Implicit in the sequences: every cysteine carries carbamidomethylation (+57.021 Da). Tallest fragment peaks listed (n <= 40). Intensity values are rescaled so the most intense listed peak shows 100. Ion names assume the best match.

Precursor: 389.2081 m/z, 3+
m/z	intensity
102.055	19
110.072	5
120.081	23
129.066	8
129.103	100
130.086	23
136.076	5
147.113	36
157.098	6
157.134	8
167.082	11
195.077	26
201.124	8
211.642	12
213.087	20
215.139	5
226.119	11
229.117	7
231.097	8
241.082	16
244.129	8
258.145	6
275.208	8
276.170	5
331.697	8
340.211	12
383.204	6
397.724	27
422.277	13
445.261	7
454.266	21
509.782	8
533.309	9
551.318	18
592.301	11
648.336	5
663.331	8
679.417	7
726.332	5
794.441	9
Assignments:
ion	m/z
y1 +K	147.113
y2 +K	275.208
y3 +F	422.277
y3++	211.642
y4 +E	551.318
y5 +K	679.417
y5++	340.211
y6 +D	794.441
y6++	397.724
y7++ +L	454.266
y1-H2O	129.103
y1-NH3	130.086
y4-H2O	533.309
y5-NH3++	331.697
y7-H2O++	445.261
y8-H2O++	509.782
b2-H2O	241.082
b6-H2O	726.332
a1	102.055
a2	231.097
precursor-H2O+++	383.204
internal-LD-CO	201.124
internal-LD	229.117
internal-DK	244.129
internal-KE	258.145
internal-FK	276.170
imm F	120.081
Candidate: EELDKEFKK
Match probability: 99%
PTMs: none
Formula: C52H84N12O18
Precursor mass error: -0.2 ppm
Protein's organism: Homo sapiens
Measured neutral mass: 1164.602 Da
Residues whose order the peaks leave open: none

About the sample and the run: The specimen is from Homo sapiens. Recorded for this sample: strain: MCF7; material: cell line. Peptides were generated by digestion with trypsin. Fragment ions were generated by HCD.